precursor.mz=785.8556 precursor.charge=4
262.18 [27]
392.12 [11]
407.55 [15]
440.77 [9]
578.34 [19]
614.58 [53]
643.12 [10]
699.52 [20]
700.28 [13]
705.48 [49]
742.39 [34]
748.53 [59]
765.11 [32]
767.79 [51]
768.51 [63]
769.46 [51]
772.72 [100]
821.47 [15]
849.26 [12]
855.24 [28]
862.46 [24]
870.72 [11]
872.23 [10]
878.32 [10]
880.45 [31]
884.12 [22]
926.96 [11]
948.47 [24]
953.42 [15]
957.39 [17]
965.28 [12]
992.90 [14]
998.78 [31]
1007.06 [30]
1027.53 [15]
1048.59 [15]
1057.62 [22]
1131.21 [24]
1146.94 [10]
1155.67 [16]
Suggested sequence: DSRPSQAAGDNQGDE(me)AK(me)EQTFSGGTSQDTK, probability 35%; DSRPSQAAGDNQGDE(me)AKE(me)QTFSGGTSQDTK, probability 20%; DSRPSQAAGDNQGD(me)E(me)AKEQTFSGGTSQDTK, probability 10%; DSRPSQAAGDNQGDEAK(me)E(me)QTFSGGTSQDTK, probability 10%
Observed mass: 3139.393 Da
Fragment matches under the best match:
262.18 [27] ?
392.12 [11] ?
407.55 [15] b8²⁺
440.77 [9] y9²⁺
578.34 [19] y5
614.58 [53] b12²⁺
643.12 [10] b13²⁺
699.52 [20] ?
700.28 [13] ?
705.48 [49] b20³⁺
742.39 [34] b7
748.53 [59] ?
765.11 [32] ?
767.79 [51] ?
768.51 [63] ?
769.46 [51] ?
772.72 [100] ?
821.47 [15] b24³⁺
849.26 [12] ?
855.24 [28] b25³⁺
862.46 [24] y9-H2O or y16-H2O²⁺
870.72 [11] ?
872.23 [10] ?
878.32 [10] b17²⁺ or b26-H2O³⁺
880.45 [31] y9
884.12 [22] ?
926.96 [11] b27³⁺
948.47 [24] y18-H2O²⁺
953.42 [15] ?
957.39 [17] y18²⁺ or a10
965.28 [12] b28³⁺
992.90 [14] ?
998.78 [31] ?
1007.06 [30] b19²⁺
1027.53 [15] y10
1048.59 [15] b20-H2O²⁺
1057.62 [22] b20²⁺
1131.21 [24] b21²⁺
1146.94 [10] ?
1155.67 [16] y22-H2O²⁺

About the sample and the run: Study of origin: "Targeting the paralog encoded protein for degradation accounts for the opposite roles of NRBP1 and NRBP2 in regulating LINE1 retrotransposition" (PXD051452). The sample was sourced from Homo sapiens. The sample: strain: MCF-7; material: cells; extract: immunoprecipitate, in-gel trypsin digest. Proteolytic enzyme: trypsin. Fragments were measured at unit resolution, so match them within 0.5 m/z.